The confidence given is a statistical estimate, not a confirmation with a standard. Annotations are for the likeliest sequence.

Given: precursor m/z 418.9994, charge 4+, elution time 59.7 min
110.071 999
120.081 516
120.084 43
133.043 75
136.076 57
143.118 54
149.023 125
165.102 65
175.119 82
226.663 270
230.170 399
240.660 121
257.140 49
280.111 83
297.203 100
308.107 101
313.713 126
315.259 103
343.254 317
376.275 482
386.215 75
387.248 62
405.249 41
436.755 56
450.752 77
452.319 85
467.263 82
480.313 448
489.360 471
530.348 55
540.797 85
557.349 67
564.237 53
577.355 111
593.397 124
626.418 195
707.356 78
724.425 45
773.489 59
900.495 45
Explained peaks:
376.275: y1
489.360: y2
626.418: y3
313.713: y3(2+)
773.489: y4
387.248: y4(2+)
467.263: y5(2+)
540.797: y6(2+)
343.254: b1
480.313: b2
240.660: b2(2+)
593.397: b3
297.203: b3(2+)
900.495: b5
450.752: b5(2+)
315.259: a1
452.319: a2
280.111: internal FC[+57.0215]-CO
308.107: internal FC[+57.0215]
110.071: Imm-H
120.081: Imm-F
133.043: Imm-C(cam)
230.170: whole tag
Putative peptide: [+229.1629]-LHLFC[+57.0215]FHLK[+229.1629] [0.99]
Formula: C75[13C]8H127N17[15N]2O15S; Precursor mass error: -0.2 ppm; Bond coverage: 8 of 8; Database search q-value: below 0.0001

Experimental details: Sampled organism(s): Mus musculus. Conditions of this sample: strain: C57BL/6N; sex: male and female mixed in TMT set. Protease: trypsin. MS/MS on Orbitrap Exploris 240, fragmentation by HCD.